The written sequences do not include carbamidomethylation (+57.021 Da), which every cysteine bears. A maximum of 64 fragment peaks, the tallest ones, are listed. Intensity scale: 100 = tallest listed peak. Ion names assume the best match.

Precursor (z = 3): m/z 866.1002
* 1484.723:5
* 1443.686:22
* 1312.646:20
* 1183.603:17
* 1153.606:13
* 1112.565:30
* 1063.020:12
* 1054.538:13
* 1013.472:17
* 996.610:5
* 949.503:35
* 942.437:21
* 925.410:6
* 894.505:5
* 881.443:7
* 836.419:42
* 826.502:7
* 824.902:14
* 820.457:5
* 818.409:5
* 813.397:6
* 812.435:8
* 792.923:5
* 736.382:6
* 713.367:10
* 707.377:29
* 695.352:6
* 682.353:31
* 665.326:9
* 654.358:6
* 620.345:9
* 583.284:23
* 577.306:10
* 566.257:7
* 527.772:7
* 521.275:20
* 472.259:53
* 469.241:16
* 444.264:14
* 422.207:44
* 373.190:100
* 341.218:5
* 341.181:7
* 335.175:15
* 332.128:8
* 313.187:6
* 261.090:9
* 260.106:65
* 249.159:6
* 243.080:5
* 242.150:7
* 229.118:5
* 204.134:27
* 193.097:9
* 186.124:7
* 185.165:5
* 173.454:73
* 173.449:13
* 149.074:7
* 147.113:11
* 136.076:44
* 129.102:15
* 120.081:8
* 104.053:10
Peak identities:
Imm-M 104.053
y1-18 129.102
Imm-Y 136.076
y1 147.113
y2-18 186.124
y2 204.134
internal-QL 242.150
b2-17 243.080
b2 260.106
internal-ME 261.090
internal-MEA 332.128
y3 335.175
internal-VPSG 341.181
internal-QLV 341.218
b3 373.190
y4 422.207
a4 444.264
internal-PSGVQ 469.241
b4 472.259
y5 521.275
internal-PSGVQN 583.284
y6 620.345
b7-18 695.352
y7 707.377
b7 713.367
b8 812.435
y8-18 818.409
y8 836.419
y9 949.503
b10 1054.538
y20^2 1063.020
y10 1112.565
b11 1153.606
y11 1183.603
y12 1312.646
y13 1443.686
b14 1484.723
Best hit: MQLVPSGVQNVMEAYLESVVSMGK [very strong]
Mods: none
Molecular formula: C112H186N28O36S3
Calculated monoisotopic mass: 2595.2747 Da
Mass error: +1.6 ppm
Matched intensity: 72%
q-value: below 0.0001
Order not shown by the fragments: M1-Q2, P5-G7, Q9-N10

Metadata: The study covers Sulfurospirillum multivorans and Sulfurospirillum cavolei NBRC 109482. Digested with trypsin. These are HCD spectra acquired on Orbitrap Fusion.